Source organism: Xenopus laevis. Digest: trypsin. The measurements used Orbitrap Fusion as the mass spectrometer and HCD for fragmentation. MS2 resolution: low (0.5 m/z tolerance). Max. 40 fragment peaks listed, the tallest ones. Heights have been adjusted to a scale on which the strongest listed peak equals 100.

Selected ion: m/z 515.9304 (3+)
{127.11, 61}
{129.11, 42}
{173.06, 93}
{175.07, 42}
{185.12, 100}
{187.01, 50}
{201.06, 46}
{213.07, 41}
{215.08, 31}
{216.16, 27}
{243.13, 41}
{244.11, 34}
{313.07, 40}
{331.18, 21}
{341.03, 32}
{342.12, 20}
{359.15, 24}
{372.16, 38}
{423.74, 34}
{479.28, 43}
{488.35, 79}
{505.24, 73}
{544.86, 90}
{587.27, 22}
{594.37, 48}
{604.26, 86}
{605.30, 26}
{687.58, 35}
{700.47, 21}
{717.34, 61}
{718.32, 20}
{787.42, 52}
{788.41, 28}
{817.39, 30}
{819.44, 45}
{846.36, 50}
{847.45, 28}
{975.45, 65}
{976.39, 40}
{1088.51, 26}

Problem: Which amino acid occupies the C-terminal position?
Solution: R, that is, arginine.

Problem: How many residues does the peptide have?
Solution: Number of residues: 14.

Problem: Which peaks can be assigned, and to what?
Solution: 173.06 = b2+ | 175.07 = y1+ | 341.03 = b4-H2O+ | 359.15 = b4+ or y6++ | 423.74 = y7++ | 488.35 = y8++ | 505.24 = y4+ | 544.86 = y9++ | 587.27 = y5-NH3+ | 594.37 = y10++ | 604.26 = y5+ | 605.30 = y5+ M+1 | 687.58 = y12++ | 717.34 = y6+ | 718.32 = y6+ M+1 | 846.36 = y7+ | 847.45 = y7+ M+1 | 975.45 = y8+ | 976.39 = y8+ M+1 | 1088.51 = y9+

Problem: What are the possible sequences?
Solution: GDGEVLEEIVSKDR
Certainty: confident, 99%
Other contenders: nothing close

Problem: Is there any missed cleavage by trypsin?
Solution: After K12; 1 in total.

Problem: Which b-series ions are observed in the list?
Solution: b2.